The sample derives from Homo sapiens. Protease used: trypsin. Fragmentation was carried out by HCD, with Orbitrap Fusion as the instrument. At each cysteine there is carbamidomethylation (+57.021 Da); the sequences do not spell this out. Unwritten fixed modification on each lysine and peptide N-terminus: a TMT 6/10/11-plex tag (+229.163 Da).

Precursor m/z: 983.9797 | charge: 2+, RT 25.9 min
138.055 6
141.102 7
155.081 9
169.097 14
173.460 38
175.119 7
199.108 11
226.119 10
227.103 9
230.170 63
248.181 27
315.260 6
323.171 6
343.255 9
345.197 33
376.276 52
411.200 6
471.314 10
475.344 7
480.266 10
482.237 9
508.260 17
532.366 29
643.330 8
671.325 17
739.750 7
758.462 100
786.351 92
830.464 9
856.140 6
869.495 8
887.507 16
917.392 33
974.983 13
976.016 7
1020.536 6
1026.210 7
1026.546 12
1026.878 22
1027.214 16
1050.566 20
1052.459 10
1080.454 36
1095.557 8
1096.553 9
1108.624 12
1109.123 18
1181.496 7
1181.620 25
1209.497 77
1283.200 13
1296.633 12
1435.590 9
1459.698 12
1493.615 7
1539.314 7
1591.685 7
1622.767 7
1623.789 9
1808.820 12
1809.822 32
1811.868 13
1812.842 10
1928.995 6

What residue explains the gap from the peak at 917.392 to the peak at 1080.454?
They sit 163.062 apart, and that matches tyrosine (Y) (residue mass 163.063).

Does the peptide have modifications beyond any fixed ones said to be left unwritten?
No modification to report.

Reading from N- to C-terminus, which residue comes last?
Lysine, written K.

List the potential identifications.
DYYDMYEPEGVK [high]

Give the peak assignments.
| m/z | ion |
|---|---|
| 758.462 | y5 |
| 786.351 | b4 |
| 1209.497 | b7 |
| 230.170 | tag ion |
| 376.276 | y1 |
| 1080.454 | b6 |
| 345.197 | b1 |
| 917.392 | b5 |
| 532.366 | y3 |
| 1050.566 | y7 |
| 671.325 | b3 |
| 508.260 | b2 |
| 887.507 | y6 |
| 974.983 | precursor-H2O 2+ |
| 1459.698 | y10 |
| 1296.633 | y9 |
| 199.108 | internal EP-CO |
| 1052.459 | a6 |
| 480.266 | a2 |
| 227.103 | internal EP |
| 1435.590 | b9 |
| 643.330 | a3 |
| 869.495 | y6-H2O |
| 475.344 | y2 |
| 1622.767 | y11 |
| 1591.685 | b11 |
| 1181.496 | a7 |

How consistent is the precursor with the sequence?
The m/z should be 983.9791 in theory, so the error is +0.6 ppm.

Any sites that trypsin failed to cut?
The peptide contains none.

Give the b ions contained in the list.
b1, b2, b3, b4, b5, b6, b7, b9 and b11.

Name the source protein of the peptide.
Chloride anion exchanger (SLC26A3, P40879), residues 525 to 536.